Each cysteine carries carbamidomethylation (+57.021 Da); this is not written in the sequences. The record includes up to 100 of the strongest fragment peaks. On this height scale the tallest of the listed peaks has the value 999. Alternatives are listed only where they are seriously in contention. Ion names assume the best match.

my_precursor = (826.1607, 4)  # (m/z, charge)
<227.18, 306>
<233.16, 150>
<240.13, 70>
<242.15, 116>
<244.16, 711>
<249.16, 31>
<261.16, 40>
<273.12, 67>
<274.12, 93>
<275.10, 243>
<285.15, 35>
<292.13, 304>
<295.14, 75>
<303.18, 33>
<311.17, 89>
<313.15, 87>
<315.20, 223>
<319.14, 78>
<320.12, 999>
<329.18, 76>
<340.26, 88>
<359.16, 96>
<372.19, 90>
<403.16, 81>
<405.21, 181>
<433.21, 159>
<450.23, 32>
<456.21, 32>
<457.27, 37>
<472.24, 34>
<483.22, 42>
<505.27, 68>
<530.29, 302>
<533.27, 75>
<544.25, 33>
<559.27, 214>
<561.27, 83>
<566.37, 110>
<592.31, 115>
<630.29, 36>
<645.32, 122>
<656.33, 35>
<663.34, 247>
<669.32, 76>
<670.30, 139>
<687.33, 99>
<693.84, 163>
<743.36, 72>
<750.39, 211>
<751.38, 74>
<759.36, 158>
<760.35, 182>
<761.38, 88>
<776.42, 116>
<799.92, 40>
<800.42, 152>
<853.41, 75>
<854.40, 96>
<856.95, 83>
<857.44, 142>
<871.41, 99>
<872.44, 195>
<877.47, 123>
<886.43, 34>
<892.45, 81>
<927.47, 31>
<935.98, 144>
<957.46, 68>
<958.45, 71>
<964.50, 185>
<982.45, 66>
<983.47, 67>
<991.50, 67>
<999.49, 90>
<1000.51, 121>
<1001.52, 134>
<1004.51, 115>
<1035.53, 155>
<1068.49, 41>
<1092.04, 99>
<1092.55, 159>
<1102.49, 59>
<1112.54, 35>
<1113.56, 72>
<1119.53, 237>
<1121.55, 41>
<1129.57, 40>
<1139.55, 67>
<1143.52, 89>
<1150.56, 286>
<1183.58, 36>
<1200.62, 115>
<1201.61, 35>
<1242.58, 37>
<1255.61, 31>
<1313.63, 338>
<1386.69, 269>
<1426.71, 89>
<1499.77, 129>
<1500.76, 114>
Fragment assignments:
* 320.12 = b3
* 244.16 = y2
* 292.13 = a3
* 530.29 = y5
* 1386.69 = y13
* 1119.53 = b10
* 315.20 = y3
* 750.39 = y14^2
* 872.44 = b8-NH3
* 760.35 = y7
* 405.21 = a4
* 693.84 = y13^2
* 1092.55 = y21^2+i
* 433.21 = b4
* 233.16 = int FI-CO
* 935.98 = y18^2
* 857.44 = y16^2+i
* 1001.52 = y9
* 1499.77 = y14
* 645.32 = y6
* 242.15 = int IQ
* 1004.51 = b9
* 592.31 = y11-NH3^2
* 1200.62 = y11
* 1092.04 = y21^2
* 359.16 = int KDD
* 372.19 = int SANV
* 1426.71 = y27-NH3^2
* 311.17 = int IQS-H2O
* 761.38 = b7
* 313.15 = int PSQ
* 856.95 = y16^2
* 561.27 = b5
* 892.45 = y17^2
* 329.18 = int IQS
* 295.14 = int PSQ-H2O
* 533.27 = a5
* 991.50 = y19-NH3^2
* 273.12 = int SAN
* 1102.49 = b10-NH3
* 799.92 = y15^2
* 261.16 = int FI
* 1129.57 = y10
* 457.27 = int QSLK
* 630.29 = b6-H2O
* 1183.58 = y11-NH3
* 656.33 = y12-H2O^2
* 285.15 = int ANV
* 1112.54 = y10-NH3
* 886.43 = b25^3
* 472.24 = int LKDD
* 544.25 = b5-NH3
* 456.21 = int KDDP
* 927.47 = y18-NH3^2
Leading candidate: N(deam)GFIQSLKDDPSQSANVLGEAQKLN(deam)DSQAPK, possible / N(deam)GFIQSLKDDPSQSANVLGEAQ(deam)KLNDSQAPK, unlikely
Same sequence; the site is what is uncertain.
Protein match: Immunoglobulin G-binding protein A (spa, P38507)

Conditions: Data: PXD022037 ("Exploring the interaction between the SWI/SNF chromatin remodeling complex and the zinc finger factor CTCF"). Material from Homo sapiens was analysed. Recorded for this sample: strain: WiT49; material: cell lysate immunoprecipitate; genotype: CTCF overexpression; treatment: anti-CTCF immunoprecipitation; lysate pretreatment: none. The digest was prepared with trypsin. Spectra from Q Exactive HF, fragmentation method HCD.